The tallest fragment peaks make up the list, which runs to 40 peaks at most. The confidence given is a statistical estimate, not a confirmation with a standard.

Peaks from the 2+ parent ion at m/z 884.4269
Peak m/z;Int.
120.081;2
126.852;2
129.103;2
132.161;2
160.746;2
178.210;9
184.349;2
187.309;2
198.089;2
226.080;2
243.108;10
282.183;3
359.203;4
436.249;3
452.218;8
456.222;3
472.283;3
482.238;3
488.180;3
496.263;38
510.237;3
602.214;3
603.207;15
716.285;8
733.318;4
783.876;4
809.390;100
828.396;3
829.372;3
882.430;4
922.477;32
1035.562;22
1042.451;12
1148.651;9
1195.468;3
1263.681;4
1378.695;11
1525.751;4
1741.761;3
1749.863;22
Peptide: QNFDDLLIPTDHPSR, probability 0.90
Molecular formula: C77H118N22O26 | Theoretical neutral mass: 1766.8588 Da | Error: -11.0 ppm | From protein: phenylalanine--tRNA ligase (LOC113494235, A0A7E5VJ13) | Location: 102-116 | Species: Trichoplusia ni | Neutral mass: 1766.839 Da | Residues the ladder does not order: Q1-N2, P9-D11, P13-R15
Marked peaks:
120.08: immonium F
226.08: b2-NH3
243.11: b2
359.20: y3
488.18: b4-NH3
496.26: y4
602.21: b5-H2O
603.21: b5-NH3
716.29: b6-NH3
733.32: b6
809.39: y7
828.40: b7-H2O
829.37: b7-NH3
922.48: y8
1035.56: y9
1148.65: y10
1263.68: y11
1378.70: y12
1525.75: y13

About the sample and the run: The study covers Spodoptera frugiperda and Trichoplusia ni. The sample: strain: High Five; material: cells; extract: tryptic peptides, high pH reversed-phase prefractionated; method: MaxQuant Andromeda peak list, HCD FTMS. Protein digestion was performed with trypsin. Processing: isotope clusters collapsed and converted to charge 1; other peaks left as measured.